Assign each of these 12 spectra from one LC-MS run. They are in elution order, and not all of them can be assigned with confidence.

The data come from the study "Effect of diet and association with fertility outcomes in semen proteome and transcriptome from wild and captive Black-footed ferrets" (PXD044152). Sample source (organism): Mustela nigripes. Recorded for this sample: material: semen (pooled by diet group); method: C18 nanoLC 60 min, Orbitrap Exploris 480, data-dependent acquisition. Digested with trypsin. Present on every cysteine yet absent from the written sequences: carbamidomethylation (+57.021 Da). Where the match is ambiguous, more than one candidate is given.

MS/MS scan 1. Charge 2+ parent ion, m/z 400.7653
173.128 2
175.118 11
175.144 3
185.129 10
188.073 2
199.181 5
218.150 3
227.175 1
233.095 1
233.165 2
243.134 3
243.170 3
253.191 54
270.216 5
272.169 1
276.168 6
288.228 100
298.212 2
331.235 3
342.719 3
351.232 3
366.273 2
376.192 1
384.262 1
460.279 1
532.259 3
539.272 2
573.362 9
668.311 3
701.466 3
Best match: VKLELAK [fairly confident, 90%]
Elemental formula: C37H69N9O10
Backbone bonds with an ion: 5 of 6
Observed mass: 799.516 Da
Fragment ions: 573.36 y5 | 218.15 y2 | 331.24 y3 | 351.23 y6++ | 342.72 y6-NH3++ | 460.28 y4

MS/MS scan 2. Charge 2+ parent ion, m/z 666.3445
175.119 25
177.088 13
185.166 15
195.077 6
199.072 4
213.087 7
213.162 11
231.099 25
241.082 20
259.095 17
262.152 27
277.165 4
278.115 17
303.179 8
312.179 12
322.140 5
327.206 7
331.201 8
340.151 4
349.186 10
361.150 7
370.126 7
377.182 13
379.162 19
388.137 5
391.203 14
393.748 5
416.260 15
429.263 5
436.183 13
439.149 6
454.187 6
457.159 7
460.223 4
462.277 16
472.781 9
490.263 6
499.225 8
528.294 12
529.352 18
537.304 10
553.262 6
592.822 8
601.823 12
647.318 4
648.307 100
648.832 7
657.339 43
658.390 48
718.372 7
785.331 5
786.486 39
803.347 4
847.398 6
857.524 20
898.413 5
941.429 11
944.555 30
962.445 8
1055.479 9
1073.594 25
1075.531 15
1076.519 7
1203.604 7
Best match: EEESAKEILQR [confident, 99%]
Elemental formula: C55H94N16O22
Backbone bonds with an ion: 10 of 10
Observed mass: 1330.674 Da
Fragment ions: 658.39 y5 | 657.34 p-H2O++ | 786.49 y6 | 944.56 y8 | 175.12 y1 | 231.10 a2 | 1073.59 y9 | 241.08 b2-H2O | 857.52 y7 | 529.35 y4 | 259.10 b2 | 416.26 y3 | 601.82 y10++ | 528.29 y9-H2O++ | 537.30 y9++ | 472.78 y8++ | 303.18 y2 | 592.82 y10-H2O++ | 457.16 b4-H2O | 370.13 b3-H2O | 393.75 y6++ | 785.33 b7-H2O | 898.41 b8-H2O | 388.14 b3 | 429.26 y7++ | 803.35 b7

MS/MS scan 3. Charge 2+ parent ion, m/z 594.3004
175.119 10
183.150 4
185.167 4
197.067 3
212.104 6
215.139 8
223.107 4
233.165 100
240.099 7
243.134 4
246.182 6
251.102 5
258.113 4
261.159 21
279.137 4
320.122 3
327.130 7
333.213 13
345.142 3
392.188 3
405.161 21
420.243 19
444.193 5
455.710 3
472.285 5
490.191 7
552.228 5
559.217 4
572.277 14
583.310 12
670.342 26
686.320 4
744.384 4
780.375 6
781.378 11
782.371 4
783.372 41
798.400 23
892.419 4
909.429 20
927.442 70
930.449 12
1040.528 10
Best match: FIEQSYSSVK [confident, 99%]
Elemental formula: C54H82N12O18
Backbone bonds with an ion: 8 of 9
Observed mass: 1186.586 Da
Fragment ions: 233.17 a2 | 927.44 y8 | 670.34 y6 | 798.40 y7 | 261.16 b2 | 909.43 y8-H2O | 420.24 y4 | 333.21 y3 | 583.31 y5 | 781.38 y7-NH3 | 1040.53 y9 | 215.14 internal IE-CO | 327.13 internal EQS-H2O | 246.18 y2 | 251.10 internal SY | 243.13 internal IE | 223.11 internal SY-CO | 455.71 y8-NH3++ | 345.14 internal EQS

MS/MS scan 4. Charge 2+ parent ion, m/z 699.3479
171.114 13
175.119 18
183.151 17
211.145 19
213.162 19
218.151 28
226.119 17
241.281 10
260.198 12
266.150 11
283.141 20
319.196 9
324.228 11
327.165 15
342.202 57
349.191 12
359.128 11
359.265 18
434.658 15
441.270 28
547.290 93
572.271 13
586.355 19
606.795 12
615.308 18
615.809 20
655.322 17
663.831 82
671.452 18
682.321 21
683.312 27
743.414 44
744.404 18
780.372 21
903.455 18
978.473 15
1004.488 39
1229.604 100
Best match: APPQTCPVPTMAK [confident, 99%]
Elemental formula: C60H100N16O18S2
Backbone bonds with an ion: 9 of 12
Observed mass: 1396.681 Da
Fragment ions: 1229.60 y11 | 547.29 y5 | 663.83 y12++ | 743.41 y7 | 1004.49 y9 | 218.15 y2 | 615.81 y11++ isotope | 615.31 y11++ | 903.46 y8 | 655.32 y12-NH3++ | 226.12 internal PQ | 327.17 internal PQT | 349.19 y3 | 606.80 y11-NH3++ | 266.15 b3

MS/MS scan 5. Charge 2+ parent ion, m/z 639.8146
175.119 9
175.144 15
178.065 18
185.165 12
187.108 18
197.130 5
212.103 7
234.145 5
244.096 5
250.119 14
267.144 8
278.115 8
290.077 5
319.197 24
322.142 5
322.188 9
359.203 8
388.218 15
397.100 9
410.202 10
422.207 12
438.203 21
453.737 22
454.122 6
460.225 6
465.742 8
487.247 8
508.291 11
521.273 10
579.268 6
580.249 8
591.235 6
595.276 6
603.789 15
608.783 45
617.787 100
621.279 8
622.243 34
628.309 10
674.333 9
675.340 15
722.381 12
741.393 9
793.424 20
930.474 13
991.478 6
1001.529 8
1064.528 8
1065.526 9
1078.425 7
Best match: NYAHAVDGLYR [confident, 99%]
Elemental formula: C57H83N17O17
Backbone bonds with an ion: 6 of 10
Observed mass: 1277.615 Da
Fragment ions: 793.42 y7 | 250.12 a2 | 930.47 y8 | 722.38 y6 | 508.29 y4 | 175.12 y1 | 1001.53 y9 | 465.74 y8++ | 278.12 b2

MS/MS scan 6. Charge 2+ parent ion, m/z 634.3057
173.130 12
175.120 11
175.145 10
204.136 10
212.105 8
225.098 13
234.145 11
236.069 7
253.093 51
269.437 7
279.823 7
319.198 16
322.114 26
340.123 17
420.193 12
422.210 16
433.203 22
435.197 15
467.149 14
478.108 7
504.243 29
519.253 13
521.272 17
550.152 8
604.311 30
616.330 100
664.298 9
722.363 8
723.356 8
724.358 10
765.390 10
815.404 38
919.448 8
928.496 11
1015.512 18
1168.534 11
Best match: DHSLPNPSWSK [confident, 99%]
Elemental formula: C56H82N16O18
Backbone bonds with an ion: 5 of 10
Observed mass: 1266.597 Da
Fragment ions: 253.09 b2 | 815.40 y7 | 604.31 y5 | 322.11 b3-H2O | 1015.51 y9 | 340.12 b3 | 435.20 b4-H2O | 225.10 a2 | 928.50 y8 | 234.15 y2 | 664.30 b6

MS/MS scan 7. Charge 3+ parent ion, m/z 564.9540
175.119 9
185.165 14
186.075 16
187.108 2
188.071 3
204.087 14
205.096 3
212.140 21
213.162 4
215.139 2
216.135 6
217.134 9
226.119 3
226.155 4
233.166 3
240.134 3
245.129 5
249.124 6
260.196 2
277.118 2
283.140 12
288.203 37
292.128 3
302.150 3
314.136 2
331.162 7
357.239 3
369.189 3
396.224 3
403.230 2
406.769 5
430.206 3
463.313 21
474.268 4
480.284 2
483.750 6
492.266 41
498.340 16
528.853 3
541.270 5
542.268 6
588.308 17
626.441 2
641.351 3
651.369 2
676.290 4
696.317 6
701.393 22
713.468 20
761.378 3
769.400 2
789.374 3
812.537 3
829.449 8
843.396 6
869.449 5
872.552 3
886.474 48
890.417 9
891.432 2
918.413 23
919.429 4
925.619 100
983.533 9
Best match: FEDPKFEVIEKPQS [fairly confident, 90%]
Elemental formula: C78H117N17O25
Backbone bonds with an ion: 4 of 13
Observed mass: 1691.840 Da
Fragment ions: 701.39 y6 | 588.31 y5 | 331.16 y3 | 249.12 a2 | 314.14 y3-NH3 | 651.37 y11++

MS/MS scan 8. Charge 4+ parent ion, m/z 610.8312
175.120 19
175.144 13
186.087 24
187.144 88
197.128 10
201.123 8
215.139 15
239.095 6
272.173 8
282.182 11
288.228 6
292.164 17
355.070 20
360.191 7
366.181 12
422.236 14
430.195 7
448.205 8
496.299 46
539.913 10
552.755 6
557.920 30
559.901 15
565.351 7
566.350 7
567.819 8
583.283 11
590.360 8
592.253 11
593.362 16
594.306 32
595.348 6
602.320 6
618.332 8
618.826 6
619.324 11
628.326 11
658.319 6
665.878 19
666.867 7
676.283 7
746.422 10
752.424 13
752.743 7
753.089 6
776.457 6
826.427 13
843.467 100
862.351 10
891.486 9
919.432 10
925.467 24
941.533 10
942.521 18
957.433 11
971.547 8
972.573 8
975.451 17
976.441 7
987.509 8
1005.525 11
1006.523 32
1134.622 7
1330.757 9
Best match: GQPALWDKDVPVYKPGTLATQR [fairly confident, 90%]
Elemental formula: C111H174N30O32
Backbone bonds with an ion: 9 of 21
Observed mass: 2439.296 Da
Fragment ions: 843.47 y8 | 186.09 b2 | 665.88 y12++ | 175.12 y1 | 422.24 y8++ | 752.42 y20+++ | 826.43 y8-NH3 | 282.18 internal PAL | 746.42 y7 | 1330.76 y12 | 987.51 y17++ | 567.82 y10++ | 618.33 b17+++ | 971.55 y9 | 1134.62 y10 | 360.19 internal PVY

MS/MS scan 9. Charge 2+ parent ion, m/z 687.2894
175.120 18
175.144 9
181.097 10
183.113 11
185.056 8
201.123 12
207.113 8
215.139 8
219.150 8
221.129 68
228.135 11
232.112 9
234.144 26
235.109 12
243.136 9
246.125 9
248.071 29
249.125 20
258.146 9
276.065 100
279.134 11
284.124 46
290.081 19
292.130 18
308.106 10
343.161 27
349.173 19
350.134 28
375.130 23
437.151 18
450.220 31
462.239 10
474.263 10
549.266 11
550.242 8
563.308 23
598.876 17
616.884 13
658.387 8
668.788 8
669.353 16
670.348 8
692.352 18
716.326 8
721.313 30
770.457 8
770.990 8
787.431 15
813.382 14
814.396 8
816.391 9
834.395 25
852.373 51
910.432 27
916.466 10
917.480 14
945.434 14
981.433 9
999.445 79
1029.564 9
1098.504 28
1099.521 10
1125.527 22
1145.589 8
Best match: DCVFCELTDSK [confident, 99%]
Elemental formula: C56H88N14O22S2
Backbone bonds with an ion: 8 of 10
Observed mass: 1372.564 Da
Fragment ions: 276.07 b2 | 999.45 y8 | 852.37 y7 | 450.22 y4 | 248.07 a2 | 1098.50 y9 | 234.14 y2 | 563.31 y5 | 375.13 b3 | 349.17 y3 | 692.35 y6 | 437.15 internal FCE | 981.43 y8-H2O
Probable co-eluting peptide: LNDLEEALQQAK (2+, m/z 686.36): 228.14 b2 | 343.16 b3 | 658.39 y6 | 787.43 y7 | 1029.56 y9

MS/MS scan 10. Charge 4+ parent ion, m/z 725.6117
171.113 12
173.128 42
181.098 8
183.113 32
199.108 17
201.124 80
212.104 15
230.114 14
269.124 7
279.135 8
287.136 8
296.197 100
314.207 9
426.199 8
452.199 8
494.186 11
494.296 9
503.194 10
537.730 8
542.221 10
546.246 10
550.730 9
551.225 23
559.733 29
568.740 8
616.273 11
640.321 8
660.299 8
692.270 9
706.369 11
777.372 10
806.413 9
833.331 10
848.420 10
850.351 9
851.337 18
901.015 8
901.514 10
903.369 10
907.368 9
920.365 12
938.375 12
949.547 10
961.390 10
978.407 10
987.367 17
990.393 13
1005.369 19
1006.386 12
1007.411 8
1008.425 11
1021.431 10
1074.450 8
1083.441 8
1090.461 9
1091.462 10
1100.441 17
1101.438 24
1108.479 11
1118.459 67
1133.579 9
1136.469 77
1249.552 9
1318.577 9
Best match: RYHACGGTLLNSHWLLTAAHCFVSK [tentative, 60%]; else other [tentative, 40%]
Observed mass: 2898.418 Da
Fragment ions: 777.37 y6 | 1133.58 y10 | 452.20 b8++

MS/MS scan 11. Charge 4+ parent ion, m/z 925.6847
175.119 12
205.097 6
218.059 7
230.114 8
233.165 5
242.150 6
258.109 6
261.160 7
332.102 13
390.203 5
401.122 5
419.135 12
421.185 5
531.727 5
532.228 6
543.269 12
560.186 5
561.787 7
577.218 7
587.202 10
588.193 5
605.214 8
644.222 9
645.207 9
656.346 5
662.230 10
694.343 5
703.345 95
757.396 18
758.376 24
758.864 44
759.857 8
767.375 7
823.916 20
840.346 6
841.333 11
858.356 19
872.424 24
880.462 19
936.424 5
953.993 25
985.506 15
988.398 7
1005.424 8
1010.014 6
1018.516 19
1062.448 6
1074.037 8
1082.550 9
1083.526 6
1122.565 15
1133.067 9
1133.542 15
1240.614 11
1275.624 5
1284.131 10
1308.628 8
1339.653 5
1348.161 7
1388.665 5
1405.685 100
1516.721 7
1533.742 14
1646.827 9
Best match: CGNSWGPVFGASGGTTQEFLLQPGEHIDTISGSHR [confident, 99%]
Elemental formula: C160H239N47O53S
Backbone bonds with an ion: 26 of 34
Observed mass: 3698.710 Da
Fragment ions: 1405.69 y13 | 703.35 y13++ | 758.86 y14-NH3++ | 953.99 y17++ | 872.42 y8 | 758.38 y14-H2O++ | 823.92 y15++ | 858.36 b8 | 1018.52 y18++ | 880.46 y16++ | 757.40 y7 | 1122.57 y10 | 985.51 y9 | 1533.74 y14 | 332.10 b3 | 175.12 y1 | 543.27 y5 | 419.14 b4 | 841.33 b8-NH3 | 1240.61 y23++ | 662.23 b6 | 1284.13 y24++ | 587.20 b5-H2O | 645.21 b6-NH3 | 644.22 b6-H2O | 1646.83 y15 | 1082.55 y19++ | 1133.07 y20++ | 1074.04 y19-NH3++ | 1308.63 y12 | 230.11 internal TQ | 1005.42 b9 | 605.21 b5 | 1348.16 y26++ | 1516.72 y14-NH3 | 261.16 internal FL | 218.06 b2 | 988.40 b9-NH3 | 577.22 a5 | 767.38 y14++ | 561.79 y10++ | 205.10 internal FG | 1062.45 b10 | 258.11 internal QE | 242.15 internal LQ | 840.35 b8-H2O | 694.34 y13-H2O++ | 588.19 b5-NH3 | 421.19 internal PGEH | 1339.65 y26-NH3++ | 1275.62 y24-NH3++ | 390.20 internal EFL | 1388.67 y13-NH3 | 656.35 y6 | 233.17 internal FL-CO | 401.12 b4-H2O

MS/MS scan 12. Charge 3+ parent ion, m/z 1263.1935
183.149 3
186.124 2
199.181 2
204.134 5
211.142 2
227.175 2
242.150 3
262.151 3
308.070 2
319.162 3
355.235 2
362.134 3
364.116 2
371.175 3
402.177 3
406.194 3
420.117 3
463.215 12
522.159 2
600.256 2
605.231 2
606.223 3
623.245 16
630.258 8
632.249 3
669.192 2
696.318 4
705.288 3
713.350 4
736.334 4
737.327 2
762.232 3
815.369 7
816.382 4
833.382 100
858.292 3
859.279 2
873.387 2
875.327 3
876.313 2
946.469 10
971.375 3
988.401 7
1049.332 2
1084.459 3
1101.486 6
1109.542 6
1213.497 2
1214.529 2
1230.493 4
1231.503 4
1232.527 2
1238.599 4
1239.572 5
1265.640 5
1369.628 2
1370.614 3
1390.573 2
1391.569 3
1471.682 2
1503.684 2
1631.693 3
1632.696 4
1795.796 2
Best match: ILQDNECDIECLQYSEM[Oxidation]CTMEYIPLCGSDGK [fairly confident, 85%]; else ILQDNECDIECLQYSEMCTM[Oxidation]EYIPLCGSDGK [doubtful, 15%]
The fragments leave the site open.
Elemental formula: C155H243N39O59S6
Backbone bonds with an ion: 18 of 30
Observed mass: 3786.559 Da
Fragment ions, taking the likeliest candidate: 833.38 y8 | 623.25 y6 | 463.22 y5 | 946.47 y9 | 630.26 internal PLCGSD | 815.37 y8-H2O | 988.40 b8 | 1101.49 b9 | 1109.54 y10 | 204.13 y2 | 736.33 y7 | 696.32 b6-NH3 | 713.35 b6 | 1632.70 b13 isotope | 406.19 y4 | 371.18 internal PLC | 1631.69 b13 | 971.38 b8-NH3 | 242.15 internal LQ | 1084.46 b9-NH3 | 319.16 y3 | 1391.57 y23-H2O++ | 420.12 internal CGSD | 606.22 y6-NH3 | 199.18 a2 | 364.12 internal SEM[Oxidation] | 1369.63 y12 | 1390.57 b11 | 227.18 b2 | 873.39 b7 | 355.24 b3 | 186.12 y2-H2O | 1213.50 b10-NH3 | 605.23 y6-H2O